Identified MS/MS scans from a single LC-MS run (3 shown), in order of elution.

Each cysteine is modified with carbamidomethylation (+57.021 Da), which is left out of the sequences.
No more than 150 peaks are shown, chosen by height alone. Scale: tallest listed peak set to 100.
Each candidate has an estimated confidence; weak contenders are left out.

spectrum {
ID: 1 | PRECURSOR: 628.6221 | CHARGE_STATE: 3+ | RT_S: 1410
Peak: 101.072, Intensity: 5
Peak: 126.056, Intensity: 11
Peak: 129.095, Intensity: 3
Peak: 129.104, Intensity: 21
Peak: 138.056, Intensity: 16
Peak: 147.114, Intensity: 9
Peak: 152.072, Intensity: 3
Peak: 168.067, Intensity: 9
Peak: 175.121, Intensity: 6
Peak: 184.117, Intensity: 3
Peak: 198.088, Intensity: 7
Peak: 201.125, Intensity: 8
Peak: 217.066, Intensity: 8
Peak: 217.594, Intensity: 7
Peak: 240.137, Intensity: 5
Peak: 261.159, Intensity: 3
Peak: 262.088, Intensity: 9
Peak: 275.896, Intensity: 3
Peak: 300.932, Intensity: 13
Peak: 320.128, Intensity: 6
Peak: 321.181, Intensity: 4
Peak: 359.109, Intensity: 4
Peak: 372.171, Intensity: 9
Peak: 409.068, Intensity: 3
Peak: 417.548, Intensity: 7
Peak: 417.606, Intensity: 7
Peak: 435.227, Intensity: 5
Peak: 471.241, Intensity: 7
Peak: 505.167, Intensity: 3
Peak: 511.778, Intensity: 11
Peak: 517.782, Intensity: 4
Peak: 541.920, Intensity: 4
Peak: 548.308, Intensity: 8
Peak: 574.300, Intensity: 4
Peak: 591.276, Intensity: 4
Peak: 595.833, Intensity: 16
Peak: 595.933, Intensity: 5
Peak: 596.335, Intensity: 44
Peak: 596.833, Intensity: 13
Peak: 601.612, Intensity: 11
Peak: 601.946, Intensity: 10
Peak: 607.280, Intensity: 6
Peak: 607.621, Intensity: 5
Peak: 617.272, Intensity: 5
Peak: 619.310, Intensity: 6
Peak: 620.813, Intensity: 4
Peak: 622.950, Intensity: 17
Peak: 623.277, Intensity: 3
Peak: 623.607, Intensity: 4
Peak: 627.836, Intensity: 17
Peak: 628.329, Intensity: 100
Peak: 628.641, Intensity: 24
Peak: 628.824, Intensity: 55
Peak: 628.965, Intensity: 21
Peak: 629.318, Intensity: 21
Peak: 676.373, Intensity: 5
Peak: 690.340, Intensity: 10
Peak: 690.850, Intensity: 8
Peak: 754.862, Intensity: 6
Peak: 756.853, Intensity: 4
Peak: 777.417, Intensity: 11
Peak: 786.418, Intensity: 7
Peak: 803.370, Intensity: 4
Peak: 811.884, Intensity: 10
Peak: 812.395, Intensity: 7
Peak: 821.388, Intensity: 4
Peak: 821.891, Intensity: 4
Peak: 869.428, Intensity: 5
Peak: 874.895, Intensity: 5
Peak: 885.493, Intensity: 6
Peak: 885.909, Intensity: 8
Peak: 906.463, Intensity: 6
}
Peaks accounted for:
147.114 y1+ +K
321.181 y3+ +SS
435.227 y4+ +N
548.308 y5+ +L
676.373 y6+ +Q
777.417 y7+ +T
906.463 y8+ +E
517.782 y9++ +K
690.340 y12++ +SEE
754.862 y13++ +E
811.884 y14++ +N
262.088 b2+ +M[Oxidation]N
505.167 b4+ +NE
129.104 y1-H2O+
803.370 y14-NH3++
198.088 b2-CH4SO+
359.109 b3-NH3+
622.950 precursor-NH3+++
101.072 Imm-Q
Matches: {"M[Oxidation]NNESEEKETQLNSSK": "secure"}
Intensity explained: 20%

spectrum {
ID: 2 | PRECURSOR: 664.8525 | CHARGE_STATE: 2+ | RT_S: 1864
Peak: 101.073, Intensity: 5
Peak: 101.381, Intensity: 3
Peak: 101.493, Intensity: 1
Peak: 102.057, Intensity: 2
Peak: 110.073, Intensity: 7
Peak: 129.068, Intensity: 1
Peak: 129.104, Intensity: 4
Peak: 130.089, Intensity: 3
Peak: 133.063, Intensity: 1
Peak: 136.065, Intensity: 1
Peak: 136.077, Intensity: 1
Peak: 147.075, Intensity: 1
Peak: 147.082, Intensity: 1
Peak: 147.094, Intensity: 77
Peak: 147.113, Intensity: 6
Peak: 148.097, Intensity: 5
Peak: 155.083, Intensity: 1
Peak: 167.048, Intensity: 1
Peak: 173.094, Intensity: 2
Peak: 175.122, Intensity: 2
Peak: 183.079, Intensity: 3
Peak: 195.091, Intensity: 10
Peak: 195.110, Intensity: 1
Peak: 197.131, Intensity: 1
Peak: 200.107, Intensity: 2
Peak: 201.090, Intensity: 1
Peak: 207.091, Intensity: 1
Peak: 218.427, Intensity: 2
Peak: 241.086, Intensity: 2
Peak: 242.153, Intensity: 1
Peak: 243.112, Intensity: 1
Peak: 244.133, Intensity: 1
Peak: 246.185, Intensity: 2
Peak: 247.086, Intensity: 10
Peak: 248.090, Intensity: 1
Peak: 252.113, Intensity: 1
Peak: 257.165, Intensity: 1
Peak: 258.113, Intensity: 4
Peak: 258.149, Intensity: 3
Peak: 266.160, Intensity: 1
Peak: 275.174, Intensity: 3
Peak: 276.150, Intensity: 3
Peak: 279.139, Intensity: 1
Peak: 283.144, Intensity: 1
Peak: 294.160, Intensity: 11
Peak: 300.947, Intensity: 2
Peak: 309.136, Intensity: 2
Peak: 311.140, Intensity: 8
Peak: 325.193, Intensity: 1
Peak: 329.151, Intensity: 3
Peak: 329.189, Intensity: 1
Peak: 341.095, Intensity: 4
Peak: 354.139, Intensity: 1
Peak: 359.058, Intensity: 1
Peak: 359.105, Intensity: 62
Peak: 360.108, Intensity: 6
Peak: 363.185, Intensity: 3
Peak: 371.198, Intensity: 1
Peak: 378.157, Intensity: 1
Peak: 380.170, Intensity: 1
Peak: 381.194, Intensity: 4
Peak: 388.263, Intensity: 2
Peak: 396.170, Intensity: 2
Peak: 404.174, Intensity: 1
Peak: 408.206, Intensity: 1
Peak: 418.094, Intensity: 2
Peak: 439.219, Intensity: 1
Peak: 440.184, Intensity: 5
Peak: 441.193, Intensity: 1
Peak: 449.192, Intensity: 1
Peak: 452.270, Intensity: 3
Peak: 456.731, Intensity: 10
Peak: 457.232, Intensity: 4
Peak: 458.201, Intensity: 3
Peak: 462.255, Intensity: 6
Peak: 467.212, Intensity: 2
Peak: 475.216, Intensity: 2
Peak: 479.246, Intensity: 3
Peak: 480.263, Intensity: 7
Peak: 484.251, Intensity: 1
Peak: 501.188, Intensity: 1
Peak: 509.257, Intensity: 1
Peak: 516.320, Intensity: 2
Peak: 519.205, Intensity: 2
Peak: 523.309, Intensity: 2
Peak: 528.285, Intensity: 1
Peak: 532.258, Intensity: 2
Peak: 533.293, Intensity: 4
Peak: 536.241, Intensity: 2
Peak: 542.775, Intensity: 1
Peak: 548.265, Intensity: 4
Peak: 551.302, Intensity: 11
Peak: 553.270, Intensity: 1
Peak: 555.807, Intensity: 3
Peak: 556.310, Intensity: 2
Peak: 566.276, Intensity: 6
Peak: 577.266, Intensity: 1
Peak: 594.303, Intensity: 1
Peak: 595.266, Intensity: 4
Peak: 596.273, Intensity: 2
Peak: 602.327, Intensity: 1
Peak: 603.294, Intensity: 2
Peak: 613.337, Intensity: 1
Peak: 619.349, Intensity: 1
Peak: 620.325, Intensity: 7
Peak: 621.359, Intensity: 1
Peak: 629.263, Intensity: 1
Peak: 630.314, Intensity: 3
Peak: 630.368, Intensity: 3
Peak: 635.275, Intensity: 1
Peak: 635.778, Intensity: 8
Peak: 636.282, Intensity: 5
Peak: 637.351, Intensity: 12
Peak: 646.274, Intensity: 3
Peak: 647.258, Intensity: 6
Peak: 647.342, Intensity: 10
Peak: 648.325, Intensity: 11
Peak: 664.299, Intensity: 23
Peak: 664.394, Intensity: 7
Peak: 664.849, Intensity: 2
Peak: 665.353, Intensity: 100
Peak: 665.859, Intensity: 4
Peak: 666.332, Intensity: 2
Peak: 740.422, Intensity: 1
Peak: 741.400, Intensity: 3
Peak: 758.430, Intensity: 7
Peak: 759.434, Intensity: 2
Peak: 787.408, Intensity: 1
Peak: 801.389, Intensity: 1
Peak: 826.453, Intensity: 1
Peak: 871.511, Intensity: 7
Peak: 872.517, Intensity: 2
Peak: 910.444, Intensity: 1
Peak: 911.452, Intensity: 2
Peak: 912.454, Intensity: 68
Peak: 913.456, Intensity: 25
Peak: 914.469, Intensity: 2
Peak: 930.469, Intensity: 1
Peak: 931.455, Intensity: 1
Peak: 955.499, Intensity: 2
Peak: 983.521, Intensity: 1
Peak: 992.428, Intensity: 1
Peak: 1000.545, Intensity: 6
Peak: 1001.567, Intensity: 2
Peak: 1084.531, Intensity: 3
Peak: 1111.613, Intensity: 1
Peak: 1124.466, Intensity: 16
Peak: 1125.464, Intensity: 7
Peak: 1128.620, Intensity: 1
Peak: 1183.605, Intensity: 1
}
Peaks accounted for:
147.113 y1+ +K
275.174 y2+ +Q
388.263 y3+ +I
516.320 y4+ +Q
630.368 y5+ +N
758.430 y6+ +Q
871.511 y7+ +I
1000.545 y8+ +E
1128.620 y9+ +Q
201.090 b2+ +EA
329.151 b3+ +Q
458.201 b4+ +E
129.104 y1-H2O+
130.089 y1-NH3+
257.165 y2-H2O+
258.149 y2-NH3+
613.337 y5-NH3+
741.400 y6-NH3+
371.198 y6-NH3++
983.521 y8-NH3+
555.807 y9-H2O++
183.079 b2-H2O+
311.140 b3-H2O+
440.184 b4-H2O+
553.270 b5-H2O+
102.057 a1+
173.094 a2+
664.849 precursor++
101.073 Imm-Q
556.310 y9-H2O++ isotope
759.434 y6+ isotope
872.517 y7+ isotope
Matches: {"EAQEIQNQIQK": "probable"}
Intensity explained: 12%

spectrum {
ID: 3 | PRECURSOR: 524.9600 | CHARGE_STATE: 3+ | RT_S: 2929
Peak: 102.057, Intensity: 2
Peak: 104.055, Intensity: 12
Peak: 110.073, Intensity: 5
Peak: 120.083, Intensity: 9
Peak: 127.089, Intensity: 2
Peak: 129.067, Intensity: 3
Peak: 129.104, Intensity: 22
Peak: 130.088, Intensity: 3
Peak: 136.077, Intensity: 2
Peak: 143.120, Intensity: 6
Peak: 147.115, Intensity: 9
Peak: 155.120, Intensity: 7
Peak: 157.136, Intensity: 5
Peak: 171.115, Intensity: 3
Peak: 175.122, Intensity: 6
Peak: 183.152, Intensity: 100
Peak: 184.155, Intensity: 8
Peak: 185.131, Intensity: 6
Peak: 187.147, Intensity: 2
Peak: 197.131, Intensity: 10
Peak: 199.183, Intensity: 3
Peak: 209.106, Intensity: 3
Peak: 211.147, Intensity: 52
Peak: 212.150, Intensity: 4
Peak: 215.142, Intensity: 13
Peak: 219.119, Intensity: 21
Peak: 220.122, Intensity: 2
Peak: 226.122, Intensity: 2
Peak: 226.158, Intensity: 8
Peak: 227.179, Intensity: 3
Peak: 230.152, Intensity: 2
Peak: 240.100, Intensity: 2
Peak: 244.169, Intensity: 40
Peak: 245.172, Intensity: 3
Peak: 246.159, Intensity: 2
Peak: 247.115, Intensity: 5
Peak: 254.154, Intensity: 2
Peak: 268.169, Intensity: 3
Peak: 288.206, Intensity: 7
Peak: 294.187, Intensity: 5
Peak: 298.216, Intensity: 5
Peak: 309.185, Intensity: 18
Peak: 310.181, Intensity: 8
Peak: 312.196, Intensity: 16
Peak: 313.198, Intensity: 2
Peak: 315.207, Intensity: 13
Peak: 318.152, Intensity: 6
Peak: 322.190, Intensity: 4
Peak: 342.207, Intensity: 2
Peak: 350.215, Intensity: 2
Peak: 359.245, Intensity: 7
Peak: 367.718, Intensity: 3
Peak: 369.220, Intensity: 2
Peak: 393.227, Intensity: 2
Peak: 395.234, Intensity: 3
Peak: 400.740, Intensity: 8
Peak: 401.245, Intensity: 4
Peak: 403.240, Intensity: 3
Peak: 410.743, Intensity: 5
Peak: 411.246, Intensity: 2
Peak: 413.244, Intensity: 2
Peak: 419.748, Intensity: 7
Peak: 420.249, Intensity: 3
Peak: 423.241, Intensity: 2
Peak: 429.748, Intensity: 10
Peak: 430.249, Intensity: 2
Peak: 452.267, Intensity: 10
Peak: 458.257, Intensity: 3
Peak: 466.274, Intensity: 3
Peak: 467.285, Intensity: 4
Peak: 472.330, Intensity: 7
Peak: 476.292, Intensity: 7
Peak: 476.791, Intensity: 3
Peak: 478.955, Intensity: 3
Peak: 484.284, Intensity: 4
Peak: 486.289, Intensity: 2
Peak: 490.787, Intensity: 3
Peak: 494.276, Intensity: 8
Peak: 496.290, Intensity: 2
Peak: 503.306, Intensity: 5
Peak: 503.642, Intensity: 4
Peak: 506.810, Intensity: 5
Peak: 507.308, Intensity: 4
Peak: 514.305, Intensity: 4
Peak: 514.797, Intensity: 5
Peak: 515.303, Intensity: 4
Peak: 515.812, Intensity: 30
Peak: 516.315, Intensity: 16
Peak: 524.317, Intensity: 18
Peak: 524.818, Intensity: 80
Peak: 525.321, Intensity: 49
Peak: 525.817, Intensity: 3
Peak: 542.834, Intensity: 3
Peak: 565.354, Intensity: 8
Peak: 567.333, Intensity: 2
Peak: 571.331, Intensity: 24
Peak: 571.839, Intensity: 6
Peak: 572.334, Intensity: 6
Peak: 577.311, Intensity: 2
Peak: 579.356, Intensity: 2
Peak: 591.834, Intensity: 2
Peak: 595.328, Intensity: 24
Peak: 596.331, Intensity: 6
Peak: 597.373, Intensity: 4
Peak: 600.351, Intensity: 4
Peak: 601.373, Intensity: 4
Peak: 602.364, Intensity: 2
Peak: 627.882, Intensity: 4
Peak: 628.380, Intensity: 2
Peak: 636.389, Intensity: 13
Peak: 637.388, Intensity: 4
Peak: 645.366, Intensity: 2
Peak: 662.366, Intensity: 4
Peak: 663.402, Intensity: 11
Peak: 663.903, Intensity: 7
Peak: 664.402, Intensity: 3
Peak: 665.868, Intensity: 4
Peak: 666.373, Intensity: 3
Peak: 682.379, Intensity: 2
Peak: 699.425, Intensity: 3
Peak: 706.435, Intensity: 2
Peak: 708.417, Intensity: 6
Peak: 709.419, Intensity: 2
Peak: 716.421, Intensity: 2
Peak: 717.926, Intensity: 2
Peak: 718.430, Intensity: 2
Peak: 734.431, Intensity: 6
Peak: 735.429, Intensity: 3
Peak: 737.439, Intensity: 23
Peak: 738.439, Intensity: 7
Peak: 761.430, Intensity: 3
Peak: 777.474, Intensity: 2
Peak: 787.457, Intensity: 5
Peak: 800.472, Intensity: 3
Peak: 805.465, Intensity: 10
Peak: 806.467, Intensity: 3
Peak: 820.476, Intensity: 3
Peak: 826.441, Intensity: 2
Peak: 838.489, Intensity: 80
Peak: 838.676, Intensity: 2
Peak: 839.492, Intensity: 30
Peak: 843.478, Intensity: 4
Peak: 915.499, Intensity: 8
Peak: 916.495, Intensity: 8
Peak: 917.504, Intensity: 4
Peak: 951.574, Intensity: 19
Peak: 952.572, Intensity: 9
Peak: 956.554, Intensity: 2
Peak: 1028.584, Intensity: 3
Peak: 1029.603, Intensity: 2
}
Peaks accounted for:
175.122 y1+ +R
246.159 y2+ +A
359.245 y3+ +L
472.330 y4+ +I
601.373 y5+ +E
843.478 y7+ +NQ
542.834 y9++ +KI
600.351 y10++ +D
665.868 y11++ +M
591.834 y10-NH3++
102.057 a1+
215.142 a2+
104.055 Imm-M
666.373 y11++ isotope
Matches: {"EIMDKINQEILAR": "probable"}
Intensity explained: 6%

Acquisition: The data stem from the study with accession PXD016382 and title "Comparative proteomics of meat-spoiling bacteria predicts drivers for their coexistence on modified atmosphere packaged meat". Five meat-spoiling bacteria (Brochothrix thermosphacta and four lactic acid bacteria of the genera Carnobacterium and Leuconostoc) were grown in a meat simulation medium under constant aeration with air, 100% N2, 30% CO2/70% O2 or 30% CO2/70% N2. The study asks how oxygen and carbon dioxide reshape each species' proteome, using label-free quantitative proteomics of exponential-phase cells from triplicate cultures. Digestion: trypsin. Instrument used: Q Exactive HF-X. Fragmentation used: HCD.